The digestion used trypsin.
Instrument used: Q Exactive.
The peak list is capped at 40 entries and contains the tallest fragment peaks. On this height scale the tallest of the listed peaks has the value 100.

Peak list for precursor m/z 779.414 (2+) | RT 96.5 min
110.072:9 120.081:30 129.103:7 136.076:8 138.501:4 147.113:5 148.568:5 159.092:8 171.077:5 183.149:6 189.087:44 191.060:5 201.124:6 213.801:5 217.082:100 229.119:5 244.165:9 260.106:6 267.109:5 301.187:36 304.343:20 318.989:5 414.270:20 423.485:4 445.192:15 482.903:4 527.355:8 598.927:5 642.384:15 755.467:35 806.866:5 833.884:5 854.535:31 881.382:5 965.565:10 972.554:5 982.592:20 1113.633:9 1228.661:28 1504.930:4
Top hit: SEIDMQVLDLLGPK
ID confidence: 99%
Other contenders: none close
Mods: none
Chemical formula: C68H116N16O23S
Theoretical neutral mass: 1556.8120 Da
Intensity explained: 73%
Neutral mass: 1556.813 Da
Stretches of unproven order: S1-E2
Annotation:
- 217.082: b2
- 189.087: a2
- 301.187: y3
- 755.467: y7
- 854.535: y8
- 1228.661: y11
- 414.270: y4
- 982.592: y9
- 642.384: y6
- 445.192: b4
- 965.565: y9-NH3
- 1113.633: y10
- 244.165: y2
- 527.355: y5
- 129.103: y1-H2O
- 260.106: internal MQ
- 201.124: internal ID-CO
- 229.119: internal ID
- 147.113: y1